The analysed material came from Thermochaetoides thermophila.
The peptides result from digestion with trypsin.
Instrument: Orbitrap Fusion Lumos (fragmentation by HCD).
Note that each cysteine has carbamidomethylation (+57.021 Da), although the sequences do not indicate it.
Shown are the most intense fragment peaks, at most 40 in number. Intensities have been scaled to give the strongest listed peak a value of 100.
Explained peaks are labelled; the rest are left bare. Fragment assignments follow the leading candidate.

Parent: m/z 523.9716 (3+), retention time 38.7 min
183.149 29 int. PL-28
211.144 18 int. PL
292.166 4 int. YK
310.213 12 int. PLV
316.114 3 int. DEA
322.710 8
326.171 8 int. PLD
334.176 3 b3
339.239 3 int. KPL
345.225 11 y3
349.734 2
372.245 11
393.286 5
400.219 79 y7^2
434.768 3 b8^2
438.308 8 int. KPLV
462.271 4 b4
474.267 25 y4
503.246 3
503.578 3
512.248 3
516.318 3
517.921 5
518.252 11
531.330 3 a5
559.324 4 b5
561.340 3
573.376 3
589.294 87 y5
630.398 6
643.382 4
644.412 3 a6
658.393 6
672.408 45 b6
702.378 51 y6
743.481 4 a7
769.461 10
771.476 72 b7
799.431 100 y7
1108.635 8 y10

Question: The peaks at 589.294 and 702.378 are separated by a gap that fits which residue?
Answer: The distance between the peaks is 113.084, which fits the residue mass of leucine or isoleucine (L/I), 113.084.

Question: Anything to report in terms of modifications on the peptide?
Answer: No, none to report.

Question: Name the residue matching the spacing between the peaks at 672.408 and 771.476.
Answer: Taking the difference yields 99.068, in agreement with valine (V), residue mass 99.068.

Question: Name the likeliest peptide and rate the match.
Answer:
- LGYKPLVPLDEAVR (prob. 0.99)

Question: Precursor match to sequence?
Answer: We calculate m/z 523.9715, so the error is +0.2 ppm.

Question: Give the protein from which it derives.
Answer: Sterol-4-alpha-carboxylate 3-dehydrogenase ERG26, decarboxylating (CTHT_0009530, G0S0C5, Chaetomium thermophilum), residues 343 to 356.

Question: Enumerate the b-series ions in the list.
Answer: b3, b4, b5, b6, b7 and b8.

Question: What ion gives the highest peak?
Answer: Peak m/z 799.431 -> y7: the last 7 residues (PLDEAVR), charge 1+.